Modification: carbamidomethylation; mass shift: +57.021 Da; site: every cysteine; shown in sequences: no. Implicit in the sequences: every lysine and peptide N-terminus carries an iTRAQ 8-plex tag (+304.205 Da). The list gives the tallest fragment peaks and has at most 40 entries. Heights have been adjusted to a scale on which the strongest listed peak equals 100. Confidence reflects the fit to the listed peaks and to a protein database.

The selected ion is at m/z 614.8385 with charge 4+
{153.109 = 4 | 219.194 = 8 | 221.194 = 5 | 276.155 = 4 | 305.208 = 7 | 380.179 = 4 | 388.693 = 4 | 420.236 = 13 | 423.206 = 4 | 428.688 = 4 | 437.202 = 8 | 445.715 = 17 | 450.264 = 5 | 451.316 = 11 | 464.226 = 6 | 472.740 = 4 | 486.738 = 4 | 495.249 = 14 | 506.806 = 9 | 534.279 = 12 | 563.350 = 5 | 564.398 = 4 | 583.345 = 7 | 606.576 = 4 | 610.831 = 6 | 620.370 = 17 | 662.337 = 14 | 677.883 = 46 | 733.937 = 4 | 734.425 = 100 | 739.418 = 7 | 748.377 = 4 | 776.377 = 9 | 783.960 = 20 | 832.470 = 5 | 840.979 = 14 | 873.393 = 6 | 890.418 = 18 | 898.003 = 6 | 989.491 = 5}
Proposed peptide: DNQNNVLDNLLYEKR
P(correct): 0.99
Modifications: only the fixed ones | Elemental formula: C92[13C]14H174N30[15N]2O34 | Error: -1.3 ppm | Explained intensity: 68% | Bonds covered: 11 of 14 | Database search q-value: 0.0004 | Species: Phaeodactylum tricornutum | Measured neutral mass: 2455.325 Da | Order not shown by the fragments: Y12-R15
Peak annotations: 420.24 [b1], 450.26 [y4++], 506.81 [y5++], 534.28 [b2], 563.35 [y6++], 620.37 [y7++], 662.34 [b3], 677.88 [y8++], 734.43 [y9++], 776.38 [b4], 783.96 [y10++], 832.47 [y11-NH3++], 840.98 [y11++], 873.39 [b5-NH3], 890.42 [b5], 898.00 [y12++], 989.49 [b6]

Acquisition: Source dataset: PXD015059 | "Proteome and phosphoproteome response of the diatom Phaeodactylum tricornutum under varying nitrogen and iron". Sample: Phaeodactylum tricornutum. Conditions of this sample: material: cells. Digest: trypsin. The experiment used LTQ Orbitrap Velos as its mass spectrometer.